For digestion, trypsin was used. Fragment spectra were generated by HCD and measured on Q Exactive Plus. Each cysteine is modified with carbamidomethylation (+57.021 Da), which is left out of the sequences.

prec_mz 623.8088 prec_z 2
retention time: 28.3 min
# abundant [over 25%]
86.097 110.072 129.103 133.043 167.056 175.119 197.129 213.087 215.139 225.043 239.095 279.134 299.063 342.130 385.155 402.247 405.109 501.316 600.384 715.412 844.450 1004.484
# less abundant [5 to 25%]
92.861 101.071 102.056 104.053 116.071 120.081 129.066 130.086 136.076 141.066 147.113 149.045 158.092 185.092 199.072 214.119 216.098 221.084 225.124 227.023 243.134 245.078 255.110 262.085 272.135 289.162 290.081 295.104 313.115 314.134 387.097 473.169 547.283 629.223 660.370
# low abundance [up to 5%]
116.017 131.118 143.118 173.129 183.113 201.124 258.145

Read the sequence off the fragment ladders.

Charge 2+ and m/z 623.8088 put the neutral mass of the precursor at 1245.603 Da.

y ions, from the C-terminus, starting at water plus a proton (19.018):
y1 175.119: +156.101 = R
y2 289.162: +114.043 = N
y3 402.247: +113.085 = L/I
y4 501.316: +99.069 = V
y5 600.384: +99.068 = V
y6 715.412: +115.028 = D
y7 844.450: +129.038 = E
y8 1004.484: +160.034 = C(+57.02)
Subtracting the last y ion from MH+: 242.13 = possibly E + L/I, or K + N (order not shown)

What the steps support is [242.13 Da]CEDVVLNR; they leave the rest open. Any L could be I.

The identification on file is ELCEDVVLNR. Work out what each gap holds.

Gap 242.13 -> EL (242.127)
The peptide's calculated mass is 1245.602 Da.

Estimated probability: 99%
Fragment assignments: [(86.097, "immonium L/I"), (102.056, "a1"), (133.043, "immonium C(cam)"), (158.092, "y1-NH3"), (175.119, "y1"), (215.139, "a2"), (225.124, "b2-H2O"), (243.134, "b2"), (272.135, "y2-NH3"), (289.162, "y2"), (385.155, "b3-H2O"), (387.097, "int. CED-H2O"), (402.247, "y3"), (405.109, "int. CED"), (501.316, "y4"), (600.384, "y5"), (629.223, "b5-H2O"), (715.412, "y6"), (844.450, "y7"), (1004.484, "y8")]